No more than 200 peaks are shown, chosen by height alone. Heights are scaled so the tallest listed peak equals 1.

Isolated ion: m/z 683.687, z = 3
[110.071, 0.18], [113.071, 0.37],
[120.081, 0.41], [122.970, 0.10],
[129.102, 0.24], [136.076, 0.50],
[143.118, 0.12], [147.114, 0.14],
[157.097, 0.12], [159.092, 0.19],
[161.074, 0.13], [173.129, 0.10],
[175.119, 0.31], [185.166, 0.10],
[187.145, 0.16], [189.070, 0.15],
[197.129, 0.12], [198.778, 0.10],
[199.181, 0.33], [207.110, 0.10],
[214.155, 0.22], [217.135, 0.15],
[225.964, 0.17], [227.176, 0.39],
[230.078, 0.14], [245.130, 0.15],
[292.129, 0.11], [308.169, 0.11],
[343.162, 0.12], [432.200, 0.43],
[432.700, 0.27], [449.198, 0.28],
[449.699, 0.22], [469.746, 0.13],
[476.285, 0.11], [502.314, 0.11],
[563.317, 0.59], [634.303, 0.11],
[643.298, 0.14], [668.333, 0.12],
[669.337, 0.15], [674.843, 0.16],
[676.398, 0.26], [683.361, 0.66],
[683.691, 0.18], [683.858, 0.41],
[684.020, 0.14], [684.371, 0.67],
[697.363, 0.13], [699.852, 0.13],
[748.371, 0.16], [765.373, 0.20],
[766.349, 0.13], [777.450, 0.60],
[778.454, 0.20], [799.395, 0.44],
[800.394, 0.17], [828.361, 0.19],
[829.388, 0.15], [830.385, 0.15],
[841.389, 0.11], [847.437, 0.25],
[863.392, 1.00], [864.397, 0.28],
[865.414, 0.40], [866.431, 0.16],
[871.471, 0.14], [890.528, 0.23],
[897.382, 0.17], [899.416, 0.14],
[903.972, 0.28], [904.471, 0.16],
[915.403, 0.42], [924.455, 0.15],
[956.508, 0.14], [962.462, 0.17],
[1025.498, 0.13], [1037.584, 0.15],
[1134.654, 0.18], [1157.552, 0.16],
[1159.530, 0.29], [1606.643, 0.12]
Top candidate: IH[Carbamidomethyl]YENNSPFLTISSITR (0.45); or [Carbamidomethyl]-IHYENNSPFLTISSITR (0.25); or other (0.30)
Annotation (top candidate): 777.450 is y7, 563.317 is y5, 136.076 is Y immonium, 915.403 is b7, 120.081 is F immonium, 175.119 is y1, 1159.530 is b9, 449.198 is b7-H2O++, 676.398 is y6, 890.528 is y8, 449.699 is b7-H2O++ iso1, 778.454 is y7 iso1, 828.361 is b6, 1134.654 is y10, 110.071 is H immonium, 897.382 is b7-H2O, 1037.584 is y9, 308.169 is b2, 476.285 is y4

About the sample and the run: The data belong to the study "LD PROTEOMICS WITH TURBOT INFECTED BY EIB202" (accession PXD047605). The sample under study is from Scophthalmus maximus. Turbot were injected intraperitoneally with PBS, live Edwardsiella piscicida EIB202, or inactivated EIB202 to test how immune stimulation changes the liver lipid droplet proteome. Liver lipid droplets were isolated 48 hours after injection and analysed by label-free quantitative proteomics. Recorded for this sample: material: liver lipid droplets; time: 48 hours post-injection; treatment: PBS injection (control). Enzymatic digestion was performed using trypsin. The spectra come from Q Exactive HF, and fragmentation was by HCD.